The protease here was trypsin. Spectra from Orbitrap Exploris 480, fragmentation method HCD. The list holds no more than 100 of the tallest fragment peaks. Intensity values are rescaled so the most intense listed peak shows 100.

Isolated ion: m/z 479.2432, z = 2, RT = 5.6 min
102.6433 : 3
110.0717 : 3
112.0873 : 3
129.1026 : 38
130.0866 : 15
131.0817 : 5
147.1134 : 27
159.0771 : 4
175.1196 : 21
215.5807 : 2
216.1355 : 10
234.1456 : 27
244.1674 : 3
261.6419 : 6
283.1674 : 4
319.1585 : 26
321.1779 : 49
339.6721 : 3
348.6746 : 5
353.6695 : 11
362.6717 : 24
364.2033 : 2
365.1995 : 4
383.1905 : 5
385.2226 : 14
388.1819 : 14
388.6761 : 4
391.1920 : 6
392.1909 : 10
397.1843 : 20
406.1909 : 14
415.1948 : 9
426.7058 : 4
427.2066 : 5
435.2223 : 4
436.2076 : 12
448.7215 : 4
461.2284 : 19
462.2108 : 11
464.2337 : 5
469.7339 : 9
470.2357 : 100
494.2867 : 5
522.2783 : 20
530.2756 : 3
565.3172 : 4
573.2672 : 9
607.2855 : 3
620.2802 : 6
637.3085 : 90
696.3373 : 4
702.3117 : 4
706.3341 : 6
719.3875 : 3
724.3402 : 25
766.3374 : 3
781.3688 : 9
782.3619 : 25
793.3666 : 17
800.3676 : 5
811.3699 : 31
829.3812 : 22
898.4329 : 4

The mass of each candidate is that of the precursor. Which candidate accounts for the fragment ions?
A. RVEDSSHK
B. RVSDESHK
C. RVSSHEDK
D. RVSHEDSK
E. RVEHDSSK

E = RVEHDSSK. b and y ions matched to peaks: 6 for A, 4 for B, 6 for C, 7 for D and 15 for E.

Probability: 99%
Peak identities: y1 +K (147.11); y2 +S (234.15); y3 +S (321.18); y4 +D (436.21); y5 +H (573.27); y6 +E (702.31); b3 +RVE (385.22); b4 +H (522.28); b4++ (261.64); b5 +D (637.31); b5++ (319.16); b6 +S (724.34); b6++ (362.67); b7 +S (811.37); b7++ (406.19); y1-H2O (129.10); y1-NH3 (130.09); y2-H2O (216.14); y7-H2O++ (392.19); b5-NH3 (620.28); b6-H2O (706.33); b6-H2O++ (353.67); b7-H2O (793.37); b7-H2O++ (397.18); a4 (494.29); precursor-H2O++ (470.24); imm(H) (110.07); imm(R-NH3) (112.09)